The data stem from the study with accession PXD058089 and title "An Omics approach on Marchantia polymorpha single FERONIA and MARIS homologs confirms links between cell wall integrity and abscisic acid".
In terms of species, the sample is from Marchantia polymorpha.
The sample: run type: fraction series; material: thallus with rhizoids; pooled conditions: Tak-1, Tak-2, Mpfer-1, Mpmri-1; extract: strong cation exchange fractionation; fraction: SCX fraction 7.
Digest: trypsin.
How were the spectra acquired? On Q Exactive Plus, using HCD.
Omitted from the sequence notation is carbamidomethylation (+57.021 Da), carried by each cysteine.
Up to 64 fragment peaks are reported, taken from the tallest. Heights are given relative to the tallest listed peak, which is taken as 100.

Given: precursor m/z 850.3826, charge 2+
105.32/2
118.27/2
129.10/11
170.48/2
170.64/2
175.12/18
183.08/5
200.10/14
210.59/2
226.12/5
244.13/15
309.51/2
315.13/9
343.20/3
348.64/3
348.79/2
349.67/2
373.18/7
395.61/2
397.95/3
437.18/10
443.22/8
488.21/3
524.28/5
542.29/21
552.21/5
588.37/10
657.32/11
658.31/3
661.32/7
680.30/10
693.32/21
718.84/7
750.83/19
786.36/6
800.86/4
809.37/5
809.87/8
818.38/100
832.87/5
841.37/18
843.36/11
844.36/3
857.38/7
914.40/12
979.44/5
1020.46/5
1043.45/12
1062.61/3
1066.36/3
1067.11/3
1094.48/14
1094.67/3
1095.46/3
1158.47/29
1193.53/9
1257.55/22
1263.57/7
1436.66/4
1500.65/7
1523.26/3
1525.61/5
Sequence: AQDKVDEAYKDM(ox)DR
Conf.: 99%
Molecular formula: C69H110N20O28S
Mass error: -0.7 ppm
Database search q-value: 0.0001
Precursor neutral mass: 1698.751 Da
Fragment ions:
- 175.12: y(1)
- 183.08: b(2)-NH3
- 200.10: b(2)
- 244.13: int DK
- 315.13: b(3)
- 343.20: int DKV
- 373.18: y(3)-CH4SO
- 437.18: y(3)
- 443.22: b(4)
- 488.21: y(4)-CH4SO
- 524.28: b(5)-H2O
- 542.29: b(5)
- 552.21: y(4)
- 657.32: b(6)
- 661.32: y(11)-CH4SO^2+
- 680.30: y(5)
- 693.32: y(11)^2+
- 718.84: y(12)-CH4SO^2+
- 750.83: y(12)^2+
- 786.36: b(7)
- 818.38: prec-CH4SO^2+
- 841.37: prec-H2O^2+
- 843.36: y(6)
- 857.38: b(8)
- 914.40: y(7)
- 979.44: y(8)-CH4SO
- 1020.46: b(9)
- 1043.45: y(8)
- 1094.48: y(9)-CH4SO
- 1158.47: y(9)
- 1193.53: y(10)-CH4SO
- 1257.55: y(10)
- 1263.57: b(11)
- 1436.66: y(12)-CH4SO
- 1500.65: y(12)